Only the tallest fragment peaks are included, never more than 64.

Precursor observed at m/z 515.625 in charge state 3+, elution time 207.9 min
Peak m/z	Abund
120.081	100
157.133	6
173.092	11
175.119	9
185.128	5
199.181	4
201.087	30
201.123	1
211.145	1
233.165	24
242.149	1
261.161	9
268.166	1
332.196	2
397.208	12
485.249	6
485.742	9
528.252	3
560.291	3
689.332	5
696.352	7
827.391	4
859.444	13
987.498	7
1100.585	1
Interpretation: FLALIQGLETFHR
Estimated probability: 0.99
Close rivals: -
Modifications: none | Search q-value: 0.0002 | Taxon: Pseudomonas putida
Peak annotations: 120.08 is immonium F, 157.13 is LA-CO internal, 175.12 is y1, 185.13 is LA internal, 233.17 is a2, 242.15 is IQ internal, 261.16 is b2, 332.20 is b3, 485.25 is y8-H2O^2, 485.74 is y8-NH3^2, 560.29 is y4, 689.33 is y5, 859.44 is y7, 987.50 is y8, 1100.59 is y9

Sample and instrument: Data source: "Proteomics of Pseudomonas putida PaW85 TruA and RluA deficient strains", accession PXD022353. Sample origin: Pseudomonas putida KT2440. The protease used was trypsin. These spectra were measured on LTQ Orbitrap XL.